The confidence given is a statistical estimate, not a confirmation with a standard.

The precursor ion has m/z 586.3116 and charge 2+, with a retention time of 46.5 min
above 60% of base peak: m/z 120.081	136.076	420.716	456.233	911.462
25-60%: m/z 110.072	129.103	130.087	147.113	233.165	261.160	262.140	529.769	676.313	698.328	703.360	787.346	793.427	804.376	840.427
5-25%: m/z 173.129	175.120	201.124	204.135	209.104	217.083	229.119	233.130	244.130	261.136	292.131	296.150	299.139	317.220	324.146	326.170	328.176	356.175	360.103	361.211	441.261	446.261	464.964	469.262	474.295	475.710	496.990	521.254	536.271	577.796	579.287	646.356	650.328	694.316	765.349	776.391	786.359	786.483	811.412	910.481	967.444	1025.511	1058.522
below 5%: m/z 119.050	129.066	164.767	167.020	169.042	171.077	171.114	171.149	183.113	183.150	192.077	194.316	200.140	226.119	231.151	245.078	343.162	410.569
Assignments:
147.113: y(1)
262.140: y(2)
361.211: y(3)
474.295: y(4)
703.360: y(6)
840.427: y(7)
420.716: y(7)++
911.462: y(8)
456.233: y(8)++
1058.522: y(9)
529.769: y(9)++
261.160: b(2)
469.262: b(4)
698.328: b(6)
811.412: b(7)
910.481: b(8)
1025.511: b(9)
129.103: y(1)-H2O
130.087: y(1)-NH3
244.130: y(2)-H2O
521.254: y(9)-NH3++
233.165: a(2)
441.261: a(4)
577.796: prec-NH3++
201.124: int(DL-CO)
209.104: int(AH)
229.119: int(DL)
343.162: int(NDL)
356.175: int(FAH)
110.072: immonium H
120.081: immonium F
Best hit: LFAHNDLVDK
Match confidence: 0.99
Alternatives: none
Elemental formula: C53H82N14O16; Intensity explained: 64%; Measured neutral mass: 1170.609 Da; Order not shown by the fragments: N5-D6
Probable second peptide in the scan: KFLQEFYQDDELGK, charge 3, m/z 587.29; its peaks: y(2) 204.135, y(3) 317.220, y(4) 446.261, b(5) 646.356, y(6) 676.313, b(6) 793.427, y(7) 804.376, y(8) 967.444

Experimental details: The material is from Homo sapiens. How were the ions fragmented? By HCD.